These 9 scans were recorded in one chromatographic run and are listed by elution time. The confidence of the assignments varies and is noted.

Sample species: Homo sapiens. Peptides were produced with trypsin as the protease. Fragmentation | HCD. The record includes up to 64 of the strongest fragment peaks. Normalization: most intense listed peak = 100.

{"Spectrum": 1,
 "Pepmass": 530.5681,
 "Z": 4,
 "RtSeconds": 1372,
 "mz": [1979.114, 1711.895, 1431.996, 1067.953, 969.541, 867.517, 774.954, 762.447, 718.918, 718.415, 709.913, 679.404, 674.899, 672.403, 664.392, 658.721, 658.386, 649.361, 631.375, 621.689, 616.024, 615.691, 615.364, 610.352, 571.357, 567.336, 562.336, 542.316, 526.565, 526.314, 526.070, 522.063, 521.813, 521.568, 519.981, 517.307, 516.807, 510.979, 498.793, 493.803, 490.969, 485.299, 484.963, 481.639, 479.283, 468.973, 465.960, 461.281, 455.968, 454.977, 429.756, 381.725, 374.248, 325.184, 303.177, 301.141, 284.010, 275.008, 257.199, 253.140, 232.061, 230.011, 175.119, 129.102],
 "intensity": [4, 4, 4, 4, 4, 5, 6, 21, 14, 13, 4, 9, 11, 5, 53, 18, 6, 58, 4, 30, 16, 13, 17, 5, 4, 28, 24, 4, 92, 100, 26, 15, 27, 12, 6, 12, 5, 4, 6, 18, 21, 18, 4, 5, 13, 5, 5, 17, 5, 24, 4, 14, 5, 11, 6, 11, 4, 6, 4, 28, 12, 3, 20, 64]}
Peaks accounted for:
- 129.102: b2(2+)
- 175.119: y1
- 257.199: b2
- 325.184: y6(2+)
- 374.248: y3
- 381.725: y7(2+)
- 429.756: b8(2+)
- 461.281: y4
- 479.283: y14(3+)
- 485.299: b9-NH3(2+)
- 490.969: b14(3+)
- 493.803: b9(2+)
- 516.807: y10(2+)
- 519.981: b15(3+)
- 526.070: p-H2O(4+)
- 526.314: p-NH3(4+)
- 526.565: p-NH3(4+) 13C
- 562.336: y5
- 567.336: y11(2+)
- 571.357: b5
- 615.364: b12(2+)
- 621.689: y18(3+)
- 631.375: y12(2+)
- 649.361: y6
- 664.392: y19(3+)
- 674.899: y13(2+)
- 679.404: b13(2+)
- 709.913: y14-NH3(2+)
- 718.415: y14(2+)
- 718.918: y14(2+) 13C
- 762.447: y7
- 774.954: y15(2+)
- 867.517: y17(2+)
Suggested sequence: KKEGKISSKTAAKLSTSAKR, 99%

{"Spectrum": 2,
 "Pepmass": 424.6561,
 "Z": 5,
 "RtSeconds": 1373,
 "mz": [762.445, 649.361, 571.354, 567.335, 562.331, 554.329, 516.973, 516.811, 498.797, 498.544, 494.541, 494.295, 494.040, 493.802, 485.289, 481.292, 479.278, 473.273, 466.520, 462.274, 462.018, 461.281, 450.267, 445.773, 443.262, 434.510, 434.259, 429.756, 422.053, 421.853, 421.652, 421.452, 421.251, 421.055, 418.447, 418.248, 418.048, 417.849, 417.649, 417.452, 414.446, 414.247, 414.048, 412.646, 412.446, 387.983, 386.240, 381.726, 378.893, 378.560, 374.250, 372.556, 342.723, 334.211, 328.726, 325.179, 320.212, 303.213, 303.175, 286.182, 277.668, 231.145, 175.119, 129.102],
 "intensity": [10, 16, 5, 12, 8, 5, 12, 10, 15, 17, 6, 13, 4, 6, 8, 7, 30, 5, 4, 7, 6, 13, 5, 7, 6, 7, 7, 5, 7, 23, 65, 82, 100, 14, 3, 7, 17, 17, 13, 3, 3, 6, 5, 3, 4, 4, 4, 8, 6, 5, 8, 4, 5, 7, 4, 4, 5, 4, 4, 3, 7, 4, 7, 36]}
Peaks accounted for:
- 129.102: b2(2+)
- 175.119: y1
- 231.145: y4(2+)
- 277.668: b5-NH3(2+)
- 286.182: b5(2+)
- 303.213: y2
- 334.211: b6-NH3(2+)
- 342.723: b6(2+)
- 374.250: y3
- 378.560: y11(3+)
- 378.893: y11(3+) 13C
- 381.726: y7(2+)
- 386.240: b3
- 421.055: p-H2O(5+)
- 429.756: b8(2+)
- 443.262: b4
- 445.773: y8(2+)
- 450.267: y13(3+)
- 461.281: y4
- 479.278: y14(3+)
- 481.292: y9(2+)
- 485.289: b9-NH3(2+)
- 493.802: b9(2+)
- 516.811: y10(2+)
- 516.973: y15(3+)
- 554.329: b5-NH3
- 562.331: y5
- 567.335: y11(2+)
- 571.354: b5
- 649.361: y6
- 762.445: y7
Suggested sequence: KKEGKISSKTAAKLSTSAKR, 99%

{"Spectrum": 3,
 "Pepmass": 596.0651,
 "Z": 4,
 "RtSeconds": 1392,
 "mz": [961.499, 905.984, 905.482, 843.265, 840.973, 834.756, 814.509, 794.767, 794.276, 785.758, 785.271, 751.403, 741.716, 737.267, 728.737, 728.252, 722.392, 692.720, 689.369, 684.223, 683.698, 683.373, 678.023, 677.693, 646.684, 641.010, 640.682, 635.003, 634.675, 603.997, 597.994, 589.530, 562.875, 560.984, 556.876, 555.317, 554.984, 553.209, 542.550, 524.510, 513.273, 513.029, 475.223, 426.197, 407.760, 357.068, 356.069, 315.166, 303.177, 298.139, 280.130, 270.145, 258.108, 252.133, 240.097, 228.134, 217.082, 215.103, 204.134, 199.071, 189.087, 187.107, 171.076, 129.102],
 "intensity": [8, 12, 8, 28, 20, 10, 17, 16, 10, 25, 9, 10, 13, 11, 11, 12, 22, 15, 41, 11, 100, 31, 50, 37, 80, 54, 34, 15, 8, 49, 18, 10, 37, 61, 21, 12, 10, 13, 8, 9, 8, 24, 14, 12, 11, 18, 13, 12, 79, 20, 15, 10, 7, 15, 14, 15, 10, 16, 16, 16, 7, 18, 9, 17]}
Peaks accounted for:
- 129.102: y1-H2O
- 187.107: y2-NH3
- 189.087: a2
- 199.071: b2-H2O
- 204.134: y2
- 217.082: b2
- 298.139: b3-H2O
- 315.166: y3-H2O
- 407.760: y7(2+)
- 426.197: b4-H2O
- 513.273: internal REQV
- 560.984: y14(3+)
- 603.997: y15(3+)
- 646.684: y16(3+)
- 683.698: b17(3+)
- 689.369: y17(3+)
- 722.392: y18(3+)
- 751.403: y19(3+)
- 814.509: y7
- 840.973: y14(2+)
Suggested sequence: ESVQQEPEREQVQPKKKEGK, 90%

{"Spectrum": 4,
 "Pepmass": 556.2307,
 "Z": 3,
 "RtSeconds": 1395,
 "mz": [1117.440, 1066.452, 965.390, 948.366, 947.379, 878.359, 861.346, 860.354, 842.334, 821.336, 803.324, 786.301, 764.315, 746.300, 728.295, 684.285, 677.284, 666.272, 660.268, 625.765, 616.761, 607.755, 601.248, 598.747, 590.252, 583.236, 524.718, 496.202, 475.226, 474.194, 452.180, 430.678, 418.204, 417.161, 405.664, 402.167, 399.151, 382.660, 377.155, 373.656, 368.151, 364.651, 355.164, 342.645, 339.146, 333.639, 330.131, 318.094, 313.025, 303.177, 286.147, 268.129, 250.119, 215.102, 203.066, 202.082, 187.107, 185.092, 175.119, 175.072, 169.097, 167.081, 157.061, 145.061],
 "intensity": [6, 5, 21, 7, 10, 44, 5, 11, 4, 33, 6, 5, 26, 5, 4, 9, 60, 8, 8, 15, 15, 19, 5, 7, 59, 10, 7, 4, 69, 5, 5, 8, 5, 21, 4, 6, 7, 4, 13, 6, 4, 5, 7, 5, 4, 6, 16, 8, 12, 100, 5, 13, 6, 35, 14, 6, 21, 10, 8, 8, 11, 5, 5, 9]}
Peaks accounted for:
- 145.061: internal SG
- 157.061: internal SS-H2O
- 167.081: internal SP-H2O
- 175.072: internal SS
- 175.119: y1
- 185.092: internal SP
- 187.107: a2
- 202.082: internal SGG
- 203.066: internal DS
- 215.102: b2
- 286.147: y2-NH3
- 303.177: y2
- 318.094: internal DDS
- 330.131: b3
- 339.146: y6(2+)
- 373.656: y7-H2O(2+)
- 382.660: y7(2+)
- 399.151: b4-H2O
- 402.167: y8-H2O(2+)
- 417.161: b4
- 418.204: y3
- 430.678: y9-H2O(2+)
- 474.194: y10-H2O(2+)
- 475.226: y4
- 496.202: b5-H2O
- 524.718: y11-H2O(2+)
- 583.236: b6-H2O
- 590.252: y5
- 601.248: b6
- 616.761: y13-H2O(2+)
- 625.765: y13(2+)
- 677.284: y6
- 684.285: b7-H2O
- 746.300: y7-H2O
- 764.315: y7
- 803.324: y8-H2O
- 821.336: y8
- 860.354: y9-H2O
- 878.359: y9
- 947.379: y10-H2O
- 948.366: y10-NH3
- 965.390: y10
Suggested sequence: VDDSPSTSGGSSDGDQR, 99%

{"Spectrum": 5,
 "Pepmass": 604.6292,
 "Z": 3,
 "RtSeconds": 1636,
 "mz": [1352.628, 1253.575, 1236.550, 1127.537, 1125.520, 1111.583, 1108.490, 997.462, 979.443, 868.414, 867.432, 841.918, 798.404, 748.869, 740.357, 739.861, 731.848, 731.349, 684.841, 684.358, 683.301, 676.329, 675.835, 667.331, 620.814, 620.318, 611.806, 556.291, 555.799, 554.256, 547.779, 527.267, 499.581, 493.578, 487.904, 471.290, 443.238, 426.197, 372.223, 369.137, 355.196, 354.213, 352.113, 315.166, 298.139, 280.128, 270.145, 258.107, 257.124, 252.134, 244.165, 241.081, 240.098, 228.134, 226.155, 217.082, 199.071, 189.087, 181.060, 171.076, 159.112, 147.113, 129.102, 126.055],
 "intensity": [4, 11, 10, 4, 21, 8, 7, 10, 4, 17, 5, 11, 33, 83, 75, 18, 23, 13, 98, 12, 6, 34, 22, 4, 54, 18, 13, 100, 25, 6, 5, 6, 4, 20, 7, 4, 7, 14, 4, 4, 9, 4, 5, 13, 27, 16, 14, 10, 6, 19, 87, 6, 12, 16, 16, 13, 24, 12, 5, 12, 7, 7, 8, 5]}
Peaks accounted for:
- 129.102: y1-H2O
- 147.113: y1
- 189.087: a2
- 199.071: b2-H2O
- 217.082: b2
- 226.155: y2-H2O
- 228.134: internal VQ
- 240.098: internal QE-H2O
- 244.165: y2
- 257.124: internal QQ
- 258.107: internal QE
- 298.139: b3-H2O
- 315.166: internal SVQ
- 354.213: y3-H2O
- 355.196: y3-NH3
- 372.223: y3
- 426.197: b4-H2O
- 443.238: y7(2+)
- 471.290: y4
- 499.581: y12(3+)
- 547.779: y9-NH3(2+)
- 554.256: b5-H2O
- 556.291: y9(2+)
- 611.806: y10-H2O(2+)
- 620.814: y10(2+)
- 675.835: y11-H2O(2+)
- 676.329: y11-NH3(2+)
- 683.301: b6-H2O
- 684.841: y11(2+)
- 739.861: y12-H2O(2+)
- 740.357: y12-NH3(2+)
- 748.869: y12(2+)
- 798.404: y13(2+)
- 841.918: y14(2+)
- 1111.583: y9
Suggested sequence: ESVQQEPEREQ(+0.98)VQPK, 99%

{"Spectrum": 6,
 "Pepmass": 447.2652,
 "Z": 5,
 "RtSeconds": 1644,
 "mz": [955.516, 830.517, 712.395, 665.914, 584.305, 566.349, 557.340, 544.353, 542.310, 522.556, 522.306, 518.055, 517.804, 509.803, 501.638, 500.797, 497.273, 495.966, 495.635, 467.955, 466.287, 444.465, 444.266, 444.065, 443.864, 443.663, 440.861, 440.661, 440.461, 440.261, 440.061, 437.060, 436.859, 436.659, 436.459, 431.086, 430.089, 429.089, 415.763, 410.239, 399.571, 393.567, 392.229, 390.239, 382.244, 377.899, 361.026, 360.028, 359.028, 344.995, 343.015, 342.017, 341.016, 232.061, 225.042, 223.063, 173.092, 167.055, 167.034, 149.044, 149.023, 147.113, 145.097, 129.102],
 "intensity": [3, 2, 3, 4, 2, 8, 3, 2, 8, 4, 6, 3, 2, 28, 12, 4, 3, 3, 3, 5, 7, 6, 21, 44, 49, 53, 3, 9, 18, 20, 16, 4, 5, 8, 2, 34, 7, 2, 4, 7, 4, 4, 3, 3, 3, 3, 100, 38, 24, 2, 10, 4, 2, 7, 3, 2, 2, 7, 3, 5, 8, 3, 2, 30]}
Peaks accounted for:
- 129.102: y1-H2O
- 147.113: y1
- 377.899: y10(3+)
- 410.239: b4-H2O
- 415.763: y7(2+)
- 443.663: p-H2O(5+)
- 443.864: p-NH3(5+)
- 444.065: p-NH3(5+) 13C
- 444.266: p-NH3(5+) 13C2
- 444.465: p-NH3(5+) 13C3
- 466.287: y8(2+)
- 467.955: y13(3+)
- 497.273: b15(3+)
- 500.797: y9-H2O(2+)
- 501.638: y14(3+)
- 509.803: y9(2+)
- 542.310: b11-H2O(2+)
- 544.353: y4
- 557.340: y10-H2O(2+)
- 566.349: y10(2+)
- 584.305: b6-H2O
- 665.914: y12(2+)
- 712.395: b7-H2O
- 830.517: y7
- 955.516: b10-H2O
Suggested sequence: EGKISSKTAAKLSTSAKRIQK, 99%

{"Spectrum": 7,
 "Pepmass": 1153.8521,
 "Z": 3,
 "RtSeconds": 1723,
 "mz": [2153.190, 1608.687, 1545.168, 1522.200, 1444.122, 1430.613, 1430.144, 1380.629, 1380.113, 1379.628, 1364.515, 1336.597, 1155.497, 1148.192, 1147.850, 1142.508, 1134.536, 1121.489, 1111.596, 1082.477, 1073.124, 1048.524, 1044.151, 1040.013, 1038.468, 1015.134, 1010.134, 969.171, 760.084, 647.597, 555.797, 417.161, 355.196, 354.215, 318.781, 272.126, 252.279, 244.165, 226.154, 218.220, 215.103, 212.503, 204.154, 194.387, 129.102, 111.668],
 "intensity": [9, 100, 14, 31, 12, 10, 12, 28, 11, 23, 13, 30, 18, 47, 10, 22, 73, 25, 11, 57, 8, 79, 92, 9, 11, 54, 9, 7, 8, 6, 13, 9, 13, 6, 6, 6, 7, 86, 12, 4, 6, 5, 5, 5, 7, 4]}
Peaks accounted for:
- 129.102: y1-H2O
- 215.103: b2
- 226.154: y2-H2O
- 244.165: y2
- 272.126: internal SPS
- 354.215: y3-H2O
- 355.196: y3-NH3
- 417.161: b4
- 555.797: y9(2+)
- 1040.013: y17-NH3(2+)
- 1048.524: y17(2+)
- 1134.536: y19(2+)
- 1147.850: p-H2O(3+)
- 1148.192: p-NH3(3+)
- 1364.515: b15
- 1379.628: y25(2+)
- 1430.144: y26(2+)
- 1522.200: y28(2+)
- 1608.687: b30(2+)
Suggested sequence: VDDSPSTSGGSSDGDQRESVQQ(+0.98)EPEREQVQPK, 30% or VDDSPSTSGGSSDGDQRESVQ(+0.98)QEPEREQVQPK, 30% or VDDSPSTSGGSSDGDQ(+0.98)RESVQQEPEREQVQPK, 25% or another sequence or form, 15%
The site of the modification is ambiguous.

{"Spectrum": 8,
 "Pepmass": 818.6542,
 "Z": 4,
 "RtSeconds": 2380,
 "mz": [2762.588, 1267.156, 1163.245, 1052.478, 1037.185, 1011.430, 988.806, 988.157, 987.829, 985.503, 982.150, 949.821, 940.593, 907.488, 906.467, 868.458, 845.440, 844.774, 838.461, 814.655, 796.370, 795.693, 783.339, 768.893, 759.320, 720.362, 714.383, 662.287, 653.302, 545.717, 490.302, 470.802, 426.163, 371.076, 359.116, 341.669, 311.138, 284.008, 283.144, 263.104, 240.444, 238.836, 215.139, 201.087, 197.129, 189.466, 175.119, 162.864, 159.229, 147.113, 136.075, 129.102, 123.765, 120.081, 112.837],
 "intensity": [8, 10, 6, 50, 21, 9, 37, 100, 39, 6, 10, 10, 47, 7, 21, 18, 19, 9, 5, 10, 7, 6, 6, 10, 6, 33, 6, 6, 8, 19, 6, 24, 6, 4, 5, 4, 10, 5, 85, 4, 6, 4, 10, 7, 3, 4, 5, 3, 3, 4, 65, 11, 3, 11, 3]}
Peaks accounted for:
- 120.081: immonium F
- 129.102: y1-H2O
- 136.075: immonium Y
- 147.113: y1
- 197.129: y3(2+)
- 201.087: internal AE
- 263.104: internal FD
- 283.144: a2
- 311.138: b2
- 359.116: internal DEN
- 426.163: b3
- 470.802: y8(2+)
- 490.302: y4
- 838.461: y14(2+)
- 844.774: y21(3+)
- 868.458: y22(3+)
- 906.467: y23(3+)
- 940.593: y8
- 987.829: y25(3+)
- 988.157: y25(3+) 13C
Suggested sequence: YFDENAAEDFEKHESVEYKPPKKPFVK, 90%

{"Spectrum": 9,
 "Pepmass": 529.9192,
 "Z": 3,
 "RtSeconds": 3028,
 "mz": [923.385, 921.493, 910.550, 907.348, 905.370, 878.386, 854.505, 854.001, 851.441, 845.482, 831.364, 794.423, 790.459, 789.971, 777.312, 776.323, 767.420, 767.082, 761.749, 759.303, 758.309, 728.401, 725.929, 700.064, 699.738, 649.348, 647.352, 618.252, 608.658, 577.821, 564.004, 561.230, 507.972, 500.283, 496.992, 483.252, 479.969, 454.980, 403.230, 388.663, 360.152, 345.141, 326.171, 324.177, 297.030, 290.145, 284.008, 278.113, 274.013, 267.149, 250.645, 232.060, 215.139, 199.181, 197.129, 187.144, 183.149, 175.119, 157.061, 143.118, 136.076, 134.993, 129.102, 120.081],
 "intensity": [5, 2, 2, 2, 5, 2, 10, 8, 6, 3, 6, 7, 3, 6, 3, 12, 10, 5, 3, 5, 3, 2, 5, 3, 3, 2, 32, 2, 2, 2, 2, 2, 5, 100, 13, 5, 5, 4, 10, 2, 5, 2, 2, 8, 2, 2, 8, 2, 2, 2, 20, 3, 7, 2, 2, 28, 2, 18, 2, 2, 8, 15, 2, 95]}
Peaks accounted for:
- 120.081: immonium F
- 175.119: y1
- 250.645: y4(2+)
- 290.145: y2
- 324.177: y5(2+)
- 326.171: internal PLD
- 345.141: b3
- 403.230: y3
- 483.252: y4-NH3
- 500.283: y4
- 561.230: b5-H2O
- 618.252: b6-H2O
- 647.352: y5
- 776.323: b8-H2O
- 777.312: b8-NH3
- 794.423: y6
- 851.441: y7
- 923.385: b9-H2O
Suggested sequence: QDTFSGTGFFPLDR, 99%